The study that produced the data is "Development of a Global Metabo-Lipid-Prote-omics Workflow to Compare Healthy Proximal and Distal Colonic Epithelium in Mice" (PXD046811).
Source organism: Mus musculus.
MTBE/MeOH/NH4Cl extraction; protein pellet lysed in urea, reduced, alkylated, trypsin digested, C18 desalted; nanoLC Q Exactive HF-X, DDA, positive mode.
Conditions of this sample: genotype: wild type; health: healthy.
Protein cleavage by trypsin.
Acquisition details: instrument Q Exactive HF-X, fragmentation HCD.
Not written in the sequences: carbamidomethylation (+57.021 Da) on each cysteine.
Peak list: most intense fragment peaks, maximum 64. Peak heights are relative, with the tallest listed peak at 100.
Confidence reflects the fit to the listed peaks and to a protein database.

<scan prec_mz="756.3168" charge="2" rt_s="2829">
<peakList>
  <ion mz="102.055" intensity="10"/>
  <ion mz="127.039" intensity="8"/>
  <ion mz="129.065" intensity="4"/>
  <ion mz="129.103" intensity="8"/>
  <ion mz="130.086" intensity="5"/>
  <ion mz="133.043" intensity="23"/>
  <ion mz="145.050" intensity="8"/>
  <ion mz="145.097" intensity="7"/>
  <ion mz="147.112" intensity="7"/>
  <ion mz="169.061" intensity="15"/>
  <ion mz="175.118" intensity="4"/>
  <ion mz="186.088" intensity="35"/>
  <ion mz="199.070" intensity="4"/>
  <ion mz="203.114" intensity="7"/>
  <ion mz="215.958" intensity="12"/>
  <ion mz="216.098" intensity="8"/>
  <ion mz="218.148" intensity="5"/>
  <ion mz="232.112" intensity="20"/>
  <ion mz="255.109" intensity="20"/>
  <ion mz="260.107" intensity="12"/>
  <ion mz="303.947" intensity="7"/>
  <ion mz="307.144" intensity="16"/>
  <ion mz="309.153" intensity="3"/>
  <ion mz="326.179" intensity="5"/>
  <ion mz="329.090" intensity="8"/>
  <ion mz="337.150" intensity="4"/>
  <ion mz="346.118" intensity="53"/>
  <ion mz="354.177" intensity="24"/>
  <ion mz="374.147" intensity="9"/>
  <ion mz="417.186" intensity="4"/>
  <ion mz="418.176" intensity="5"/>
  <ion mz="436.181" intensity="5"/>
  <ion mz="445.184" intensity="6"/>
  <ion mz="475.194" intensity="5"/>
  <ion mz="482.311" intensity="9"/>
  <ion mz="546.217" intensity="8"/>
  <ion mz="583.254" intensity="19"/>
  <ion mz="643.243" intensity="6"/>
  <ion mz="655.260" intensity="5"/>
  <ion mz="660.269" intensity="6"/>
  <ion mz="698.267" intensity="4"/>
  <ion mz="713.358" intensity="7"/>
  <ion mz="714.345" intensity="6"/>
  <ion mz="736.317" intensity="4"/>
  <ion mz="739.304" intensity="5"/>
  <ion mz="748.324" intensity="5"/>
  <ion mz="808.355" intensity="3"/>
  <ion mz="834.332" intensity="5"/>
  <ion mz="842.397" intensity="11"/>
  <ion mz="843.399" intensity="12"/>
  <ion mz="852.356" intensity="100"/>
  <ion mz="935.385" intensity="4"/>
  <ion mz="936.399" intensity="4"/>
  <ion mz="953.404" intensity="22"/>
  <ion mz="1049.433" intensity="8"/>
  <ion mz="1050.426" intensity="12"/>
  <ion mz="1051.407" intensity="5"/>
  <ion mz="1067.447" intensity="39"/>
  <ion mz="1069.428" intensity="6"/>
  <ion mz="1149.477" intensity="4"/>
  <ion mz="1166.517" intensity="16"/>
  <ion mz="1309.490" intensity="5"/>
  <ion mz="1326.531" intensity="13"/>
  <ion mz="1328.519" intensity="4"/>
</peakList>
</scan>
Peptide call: GQCVNTPGDFECK
Chance of being right: 99%
Modified residues: only the fixed ones | Calculated mass: 1510.6181 Da | Precursor mass error: +0.6 ppm | Backbone bonds with an ion: 9 of 12 | Protein: Fibrillin-1 (Fbn1, Q61554) | Protein positions: 1086-1098 | Observed mass: 1510.619 Da
Ions assigned: immonium E (102.055); y1-H2O (129.103); y1-NH3 (130.086); immonium C(cam) (133.043); y1 (147.112); b2-NH3 (169.061); b2 (186.088); internal-NT (216.098); internal-CV-CO (232.112); internal-CV (260.107); y2 (307.144); b3-NH3 (329.090); b3 (346.118); internal-CVN (374.147); y3-H2O (418.176); y3 (436.181); b4 (445.184); internal-CVNT (475.194); internal-PGDFE (546.217); y4 (583.254); y11-NH3^2+ (655.260); y7 (852.356); y8-H2O (935.385); y8 (953.404); y9-H2O (1049.433); y9-NH3 (1050.426); y9 (1067.447); y10 (1166.517)